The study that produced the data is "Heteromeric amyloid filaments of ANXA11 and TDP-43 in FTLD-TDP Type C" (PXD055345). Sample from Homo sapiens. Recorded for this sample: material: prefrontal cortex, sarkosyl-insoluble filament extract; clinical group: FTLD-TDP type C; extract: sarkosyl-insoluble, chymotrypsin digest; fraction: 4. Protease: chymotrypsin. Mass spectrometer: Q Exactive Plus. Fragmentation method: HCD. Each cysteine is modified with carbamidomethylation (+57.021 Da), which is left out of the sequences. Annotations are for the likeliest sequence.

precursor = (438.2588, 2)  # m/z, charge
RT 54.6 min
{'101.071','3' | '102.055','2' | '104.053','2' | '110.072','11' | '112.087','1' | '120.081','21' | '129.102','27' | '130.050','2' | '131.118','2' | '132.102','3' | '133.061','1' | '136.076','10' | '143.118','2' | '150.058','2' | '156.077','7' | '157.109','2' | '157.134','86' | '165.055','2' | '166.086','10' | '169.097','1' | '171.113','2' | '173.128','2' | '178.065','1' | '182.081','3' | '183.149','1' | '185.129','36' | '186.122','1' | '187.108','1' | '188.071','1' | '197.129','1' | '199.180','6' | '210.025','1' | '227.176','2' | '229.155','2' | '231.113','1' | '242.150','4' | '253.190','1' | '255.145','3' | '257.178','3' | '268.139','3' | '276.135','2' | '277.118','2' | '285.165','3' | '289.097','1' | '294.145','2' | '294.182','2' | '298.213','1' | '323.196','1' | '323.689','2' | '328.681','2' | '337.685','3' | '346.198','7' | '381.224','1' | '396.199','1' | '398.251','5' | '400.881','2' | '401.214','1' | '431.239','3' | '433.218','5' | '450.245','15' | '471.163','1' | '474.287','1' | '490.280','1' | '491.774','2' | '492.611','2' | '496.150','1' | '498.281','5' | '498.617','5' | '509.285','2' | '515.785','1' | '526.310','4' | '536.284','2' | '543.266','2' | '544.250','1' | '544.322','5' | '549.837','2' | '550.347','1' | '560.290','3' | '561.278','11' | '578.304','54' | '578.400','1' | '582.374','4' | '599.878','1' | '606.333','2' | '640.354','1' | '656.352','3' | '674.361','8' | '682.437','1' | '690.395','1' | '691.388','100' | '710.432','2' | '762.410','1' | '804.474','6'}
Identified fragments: imm Q 101.071; imm R-NH3 112.087; imm F 120.081; a2 157.134; y1 166.086; b2 185.129; LL-CO internal 199.180; LL internal 227.176; LQ internal 242.150; y2-H2O 276.135; y2-NH3 277.118; QR internal 285.165; y2 294.145; b3 298.213; y5-NH3 2+ 337.685; y5 2+ 346.198; LQR internal 398.251; y3-NH3 433.218; y3 450.245; LQRQ internal 526.310; y4-H2O 560.290; y4-NH3 561.278; y4 578.304; b5 582.374; y5-NH3 674.361; a6 682.437; y5 691.388; b6 710.432; y6 804.474
Candidate peptides:
1. ALLQRQF (99%)
PTMs: none; Elemental formula: C40H66N12O10; Calculated mass: 874.5025 Da; Explained intensity: 71%; Backbone bonds with an ion: 6 of 6; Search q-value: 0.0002; Measured neutral mass: 874.503 Da